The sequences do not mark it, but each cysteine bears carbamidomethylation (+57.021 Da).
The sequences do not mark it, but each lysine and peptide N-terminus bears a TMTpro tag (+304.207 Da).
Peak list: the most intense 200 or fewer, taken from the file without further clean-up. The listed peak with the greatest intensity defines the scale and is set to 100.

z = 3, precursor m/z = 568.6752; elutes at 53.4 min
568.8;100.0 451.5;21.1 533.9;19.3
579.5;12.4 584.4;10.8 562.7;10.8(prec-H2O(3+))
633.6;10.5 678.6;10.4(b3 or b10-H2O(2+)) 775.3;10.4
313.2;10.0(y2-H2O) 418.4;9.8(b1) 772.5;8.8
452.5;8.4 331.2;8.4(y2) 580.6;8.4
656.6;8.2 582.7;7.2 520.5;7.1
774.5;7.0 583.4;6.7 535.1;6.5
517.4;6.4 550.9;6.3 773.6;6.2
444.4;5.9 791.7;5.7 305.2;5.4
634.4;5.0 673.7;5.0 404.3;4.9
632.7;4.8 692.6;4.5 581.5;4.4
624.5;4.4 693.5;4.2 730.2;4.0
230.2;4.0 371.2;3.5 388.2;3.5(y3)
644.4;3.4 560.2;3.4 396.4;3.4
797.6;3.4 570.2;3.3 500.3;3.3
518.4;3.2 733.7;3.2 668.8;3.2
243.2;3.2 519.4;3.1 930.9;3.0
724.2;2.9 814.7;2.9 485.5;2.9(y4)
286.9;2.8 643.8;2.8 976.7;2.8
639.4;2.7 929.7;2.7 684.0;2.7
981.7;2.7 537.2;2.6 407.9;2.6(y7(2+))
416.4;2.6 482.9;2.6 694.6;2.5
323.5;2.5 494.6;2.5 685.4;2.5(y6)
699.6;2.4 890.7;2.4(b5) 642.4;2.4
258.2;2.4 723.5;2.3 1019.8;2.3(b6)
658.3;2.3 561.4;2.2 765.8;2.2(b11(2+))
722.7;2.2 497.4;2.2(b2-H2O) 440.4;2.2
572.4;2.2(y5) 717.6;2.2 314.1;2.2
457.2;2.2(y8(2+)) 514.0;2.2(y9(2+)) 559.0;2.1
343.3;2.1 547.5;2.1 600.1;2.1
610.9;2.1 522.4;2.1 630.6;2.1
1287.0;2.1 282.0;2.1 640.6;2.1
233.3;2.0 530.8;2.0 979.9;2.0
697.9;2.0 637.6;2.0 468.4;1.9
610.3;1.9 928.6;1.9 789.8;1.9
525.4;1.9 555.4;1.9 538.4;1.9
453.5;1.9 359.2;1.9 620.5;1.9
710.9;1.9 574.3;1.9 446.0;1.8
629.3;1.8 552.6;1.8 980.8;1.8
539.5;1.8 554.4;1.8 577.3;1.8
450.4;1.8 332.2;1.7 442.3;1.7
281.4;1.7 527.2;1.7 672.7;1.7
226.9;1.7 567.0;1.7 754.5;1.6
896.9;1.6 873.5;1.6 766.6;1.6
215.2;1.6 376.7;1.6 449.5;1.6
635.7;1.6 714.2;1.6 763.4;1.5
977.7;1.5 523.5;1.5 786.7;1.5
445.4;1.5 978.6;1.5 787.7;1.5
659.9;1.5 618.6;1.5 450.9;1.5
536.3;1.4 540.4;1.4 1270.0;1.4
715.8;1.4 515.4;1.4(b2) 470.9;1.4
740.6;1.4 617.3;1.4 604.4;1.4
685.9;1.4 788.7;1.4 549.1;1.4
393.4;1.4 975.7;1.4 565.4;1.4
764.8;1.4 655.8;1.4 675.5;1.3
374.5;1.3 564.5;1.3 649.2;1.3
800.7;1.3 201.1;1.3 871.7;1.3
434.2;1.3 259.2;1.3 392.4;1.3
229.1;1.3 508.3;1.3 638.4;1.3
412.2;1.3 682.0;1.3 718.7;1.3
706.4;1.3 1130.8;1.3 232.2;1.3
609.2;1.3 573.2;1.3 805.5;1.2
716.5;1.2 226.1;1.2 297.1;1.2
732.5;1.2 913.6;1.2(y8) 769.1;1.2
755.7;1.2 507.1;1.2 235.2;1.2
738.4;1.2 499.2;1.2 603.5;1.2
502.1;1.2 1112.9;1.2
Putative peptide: LPYLVELSPGRR [confident, 99%]
Modifications: only the fixed ones
Bond coverage: 11 of 11
Organism: Mus musculus
Observed mass: 1703.004 Da

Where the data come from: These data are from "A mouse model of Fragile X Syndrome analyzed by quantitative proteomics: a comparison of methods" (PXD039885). The sample analysed here came from Mus musculus. Recorded for this sample: material: cerebellum; tmt mix: wild type and Fmr1 knockout. The enzyme used for digestion was trypsin. Setup: Orbitrap Eclipse, HCD. Fragment masses are of low resolution, good to about 0.5 m/z.